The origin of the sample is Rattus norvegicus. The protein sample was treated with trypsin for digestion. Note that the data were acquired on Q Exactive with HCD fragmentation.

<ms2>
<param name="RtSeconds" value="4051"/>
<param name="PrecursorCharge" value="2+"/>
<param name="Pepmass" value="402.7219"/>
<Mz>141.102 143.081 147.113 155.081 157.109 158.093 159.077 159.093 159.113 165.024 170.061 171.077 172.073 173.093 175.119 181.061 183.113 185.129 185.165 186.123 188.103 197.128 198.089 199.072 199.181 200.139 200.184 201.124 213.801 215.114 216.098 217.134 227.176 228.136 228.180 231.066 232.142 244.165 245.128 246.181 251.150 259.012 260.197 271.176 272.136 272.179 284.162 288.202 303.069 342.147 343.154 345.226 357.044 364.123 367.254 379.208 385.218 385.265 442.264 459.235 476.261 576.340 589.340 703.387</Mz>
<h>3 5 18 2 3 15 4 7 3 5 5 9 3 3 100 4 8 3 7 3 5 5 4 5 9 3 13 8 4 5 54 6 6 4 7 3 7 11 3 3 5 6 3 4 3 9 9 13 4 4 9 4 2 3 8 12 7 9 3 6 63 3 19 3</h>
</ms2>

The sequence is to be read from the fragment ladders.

With m/z 402.7219 and charge 2+, the precursor has a neutral mass of 803.429 Da.

The y series is read from the C-terminus and starts from water plus a proton (19.018):
y1 175.119: +156.101 = R
y2 232.142: +57.023 = G
y3 379.208: +147.066 = F
y4 476.261: +97.053 = P
y5 589.340: +113.079 = L/I
y6 703.387: +114.047 = N
From: last y ion; to: whole peptide (MH+); difference: 101.05 = T

TNLPFGR matches; calculated mass 803.429 Da. The mass differences alone cannot distinguish L from I.

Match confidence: very strong
Fragment annotation:
- 175.119: y1
- 232.142: y2
- 379.208: y3
- 476.261: y4
- 589.340: y5
- 703.387: y6
- 216.098: b2
- 157.109: y1-H2O
- 158.093: y1-NH3
- 215.114: y2-NH3
- 459.235: y4-NH3
- 198.089: b2-H2O
- 199.072: b2-NH3
- 188.103: a2
- 200.139: internal NL-CO
- 217.134: internal PF-CO
- 228.136: internal NL
- 245.128: internal PF